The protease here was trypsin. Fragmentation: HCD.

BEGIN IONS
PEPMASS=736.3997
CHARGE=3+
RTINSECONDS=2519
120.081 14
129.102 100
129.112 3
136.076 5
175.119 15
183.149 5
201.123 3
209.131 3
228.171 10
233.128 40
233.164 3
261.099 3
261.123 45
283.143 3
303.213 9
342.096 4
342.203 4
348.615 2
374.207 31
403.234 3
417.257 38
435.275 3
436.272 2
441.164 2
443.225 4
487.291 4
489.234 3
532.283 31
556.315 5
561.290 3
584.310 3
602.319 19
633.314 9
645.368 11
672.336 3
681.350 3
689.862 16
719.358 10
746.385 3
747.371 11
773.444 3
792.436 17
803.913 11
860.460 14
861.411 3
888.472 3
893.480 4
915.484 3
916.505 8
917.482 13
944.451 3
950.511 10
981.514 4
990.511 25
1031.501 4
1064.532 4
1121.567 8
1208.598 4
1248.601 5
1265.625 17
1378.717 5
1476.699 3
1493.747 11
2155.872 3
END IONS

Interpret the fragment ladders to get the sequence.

The precursor at m/z 736.3997 with charge 3+ has a neutral mass of 2206.177 Da.

y ions read from the C-terminal end; the starting point is water plus a proton (19.018):
y1 175.119: +156.101 = R
y2 303.213: +128.094 = K
y3 417.257: +114.044 = N
y4 532.283: +115.026 = possibly D
y5 645.368: +113.085 = L/I
y6 792.436: +147.068 = F
y7 893.480: +101.044 = T
y8 950.511: +57.031 = G
y10 1121.567: +171.056 = a gap consistent with G + N
y11 1208.598: +87.031 = S
y12 1265.625: +57.027 = G
y13 1378.717: +113.092 = L/I
y14 1493.747: +115.030 = D
Between the last y ion and the whole peptide (MH+): 713.44 = a gap that this step does not resolve

These steps get as far as <gap 713.44>DLGS<gap 171.056>GTFL<gap 115.026>NKR, leaving the gaps open. L = Leu or Ile.

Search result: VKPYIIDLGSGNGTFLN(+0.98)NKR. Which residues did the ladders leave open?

- VKPYII: calculated 713.448, observed 713.44
- GN: calculated 171.064, observed 171.056
- N(+0.98): calculated 115.027, observed 115.026
Whole peptide: calculated 2206.175 Da, measured 2206.177.

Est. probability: 0.90
Alternatives: VKPYIIDLGSGNGTFLNN(+0.98)KR (0.05)
Peak annotations for the first candidate: 120.081 is F immonium, 129.112 is R immonium, 136.076 is Y immonium, 175.119 is y1, 209.131 is y3(2+), 228.171 is b2, 233.128 is internal-PY-28, 261.123 is internal-PY, 303.213 is y2, 342.203 is internal-IID, 374.207 is internal-PYI, 417.257 is y3, 487.291 is internal-PYII, 532.283 is y4, 561.290 is y10(2+), 602.319 is internal-PYIID, 633.314 is y12(2+), 645.368 is y5, 681.350 is y13-17(2+), 689.862 is y13(2+), 747.371 is y14(2+), 792.436 is y6, 803.913 is y15(2+), 860.460 is y16(2+), 893.480 is y7, 950.511 is y8, 981.514 is y18-18(2+), 990.511 is y18(2+), 1121.567 is y10, 1208.598 is y11, 1248.601 is y12-17, 1265.625 is y12, 1378.717 is y13, 1476.699 is y14-17, 1493.747 is y14